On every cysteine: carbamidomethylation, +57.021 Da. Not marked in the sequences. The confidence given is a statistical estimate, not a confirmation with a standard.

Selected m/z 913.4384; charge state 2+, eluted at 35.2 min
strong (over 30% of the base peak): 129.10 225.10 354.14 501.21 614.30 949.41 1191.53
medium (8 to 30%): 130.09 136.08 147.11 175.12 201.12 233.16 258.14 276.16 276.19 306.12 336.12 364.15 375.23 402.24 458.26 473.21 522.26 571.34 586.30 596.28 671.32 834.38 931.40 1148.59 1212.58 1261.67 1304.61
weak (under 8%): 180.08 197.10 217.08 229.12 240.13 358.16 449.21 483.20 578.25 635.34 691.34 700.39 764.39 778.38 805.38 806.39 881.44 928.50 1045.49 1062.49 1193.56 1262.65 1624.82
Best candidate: HSEFIGYDIELM[+15.9949]VEK
Certainty: secure
Modifications: oxidation on M12 | Elemental formula: C82H124N18O27S | Calculated mass: 1824.8604 Da | Mass error: +1.0 ppm | Matched intensity: 84% | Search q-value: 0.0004 | From protein: Heat shock protein 83-1 (LMXM_32_0312, E9B3L2) | Position in protein: 195-209 | Protein's organism: Leishmania mexicana | Residues the ladder does not order: H1-S2
Fragment matches: 147.11 = y1, 276.16 = y2, 375.23 = y3, 522.26 = y4, 635.34 = y5, 764.39 = y6, 1212.58 = y10, 225.10 = b2, 354.14 = b3, 501.21 = b4, 614.30 = b5, 671.32 = b6, 834.38 = b7, 949.41 = b8, 1062.49 = b9, 1191.53 = b10, 596.28 = b10++, 1304.61 = b11, 129.10 = y1-H2O, 130.09 = y1-NH3, 258.14 = y2-H2O, 458.26 = y4-CH4SO, 571.34 = y5-CH4SO, 700.39 = y6-CH4SO, 928.50 = y8-CH4SO, 1148.59 = y10-CH4SO, 1261.67 = y11-CH4SO, 1624.82 = y14-CH4SO, 336.12 = b3-H2O, 483.20 = b4-H2O, 931.40 = b8-H2O, 197.10 = a2, 473.21 = a4, 586.30 = a5, 881.44 = precursor-CH4SO++, 201.12 = internal DI-CO, 217.08 = internal SE, 229.12 = internal DI, 358.16 = internal DIE, 364.15 = internal SEF, 449.21 = internal IGYD, 136.08 = immonium Y

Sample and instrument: The sample analysed here came from Leishmania mexicana MHOM/GT/2001/U1103. Sample details: run type: fraction series; time: promastigote stage; material: deflagellated cell bodies; extract: detergent-soluble (1% octylglucoside supernatant); fraction: gel slice 3. The proteins were cleaved with trypsin. Analysis was carried out on Q Exactive.